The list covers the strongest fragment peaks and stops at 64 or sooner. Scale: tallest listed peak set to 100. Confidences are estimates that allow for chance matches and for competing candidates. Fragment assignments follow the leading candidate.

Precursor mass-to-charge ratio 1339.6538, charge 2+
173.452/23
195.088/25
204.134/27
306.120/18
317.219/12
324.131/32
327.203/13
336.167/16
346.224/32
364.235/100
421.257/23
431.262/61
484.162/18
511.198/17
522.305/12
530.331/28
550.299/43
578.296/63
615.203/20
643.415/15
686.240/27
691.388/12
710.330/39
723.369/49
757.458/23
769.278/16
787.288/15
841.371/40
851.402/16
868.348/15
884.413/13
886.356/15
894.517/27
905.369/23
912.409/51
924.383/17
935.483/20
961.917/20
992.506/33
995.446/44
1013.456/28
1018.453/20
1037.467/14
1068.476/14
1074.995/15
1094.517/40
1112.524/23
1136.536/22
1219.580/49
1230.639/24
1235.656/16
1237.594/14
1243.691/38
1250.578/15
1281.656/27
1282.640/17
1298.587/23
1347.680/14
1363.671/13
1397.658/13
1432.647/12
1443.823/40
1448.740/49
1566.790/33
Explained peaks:
* 204.13 = y2 +GK
* 317.22 = y3 +I
* 431.26 = y4 +N
* 530.33 = y5 +V
* 643.42 = y6 +L
* 757.46 = y7 +N
* 894.52 = y8 +H
* 1281.66 = y12
* 1566.79 = y15 +GEV
* 364.24 = b3 +LIH
* 421.26 = b4 +G
* 550.30 = b5 +E
* 710.33 = b6 +C[Carbamidomethyl]
* 841.37 = b7 +M
* 912.41 = b8 +A
* 1013.46 = b9 +T
* 1112.52 = b10 +V
* 1298.59 = b12 +GE
* 1397.66 = b13 +V
* 1018.45 = b19 2+
* 1075.00 = b20 2+ +L
* 346.22 = b3-H2O
* 995.45 = b9-H2O
* 1094.52 = b10-H2O
* 522.31 = a5
* 884.41 = a8
* 195.09 = int(HG)
* 306.12 = int(HGE-H2O)
* 324.13 = int(HGE)
* 327.20 = int(NLV)
* 484.16 = int(HGEC[Carbamidomethyl])
Best hit: LIHGEC[Carbamidomethyl]MATVGEVGNSEHNLVNIGK, 50%; LIHGEC[Carbamidomethyl]MATVGEVGNSEHNLVNLGK, 50%
The sequence fits with Ile and with Leu.
Precursor neutral mass: 2677.293 Da

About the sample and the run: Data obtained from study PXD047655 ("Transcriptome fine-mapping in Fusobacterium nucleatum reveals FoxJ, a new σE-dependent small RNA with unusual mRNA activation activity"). The sample material stems from Fusobacterium nucleatum subsp. nucleatum ATCC 23726. The sample: strain: ATCC 23726; material: cells; genome: NZ_CP028109.1. The protease here was trypsin. The instrument was Orbitrap Fusion, and the fragmentation method was HCD.